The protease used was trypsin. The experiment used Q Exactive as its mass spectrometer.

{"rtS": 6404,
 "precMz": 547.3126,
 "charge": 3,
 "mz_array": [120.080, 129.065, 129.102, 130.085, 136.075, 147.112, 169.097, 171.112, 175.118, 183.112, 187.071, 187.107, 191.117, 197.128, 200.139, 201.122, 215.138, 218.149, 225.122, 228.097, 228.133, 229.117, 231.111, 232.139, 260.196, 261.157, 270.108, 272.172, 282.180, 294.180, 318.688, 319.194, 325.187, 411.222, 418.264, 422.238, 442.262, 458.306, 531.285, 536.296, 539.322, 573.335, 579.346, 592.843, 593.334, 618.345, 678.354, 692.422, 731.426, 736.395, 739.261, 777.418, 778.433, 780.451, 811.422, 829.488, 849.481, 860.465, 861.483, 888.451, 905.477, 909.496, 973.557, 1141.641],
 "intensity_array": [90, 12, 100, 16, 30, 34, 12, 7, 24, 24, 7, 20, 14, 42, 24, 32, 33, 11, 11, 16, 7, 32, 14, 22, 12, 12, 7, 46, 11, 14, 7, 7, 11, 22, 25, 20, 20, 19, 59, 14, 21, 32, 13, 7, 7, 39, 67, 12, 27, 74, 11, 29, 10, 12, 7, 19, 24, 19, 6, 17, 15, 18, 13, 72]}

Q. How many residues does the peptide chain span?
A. Number of residues: 15.

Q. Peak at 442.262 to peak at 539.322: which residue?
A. The gap equals 97.060 and corresponds to proline (P), which has a residue mass of 97.053.

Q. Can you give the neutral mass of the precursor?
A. 1638.916 Da = 3 × (m/z − 1.00728).

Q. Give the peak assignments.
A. 175.118: y1 +R, 232.139: y2 +G, 531.285: y5 +GIE, 678.354: y6 +F, 777.418: y7 +V, 905.477: y8 +Q, 442.262: b4, 539.322: b5 +P, 888.451: y8-NH3, 225.122: b2-NH3, 294.180: internal PPV, 325.187: internal PVQ, 422.238: internal PPVQ, 120.080: imm F

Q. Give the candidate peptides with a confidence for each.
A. QLVTPPVQVFGIEGR (prob. 0.99)

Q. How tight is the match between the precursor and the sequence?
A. The deviation from the calculated m/z of 547.3104 is +4.0 ppm.

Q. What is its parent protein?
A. Oligomycin sensitivity conferral protein (MEDL_12134, A0A8S3QNZ0), residues 21 to 35.

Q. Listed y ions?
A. y1, y2, y5, y6, y7 and y8.

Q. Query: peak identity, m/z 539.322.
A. Ion b5 is the peak at m/z 539.322: the first 5 residues (QLVTP), charge 1+.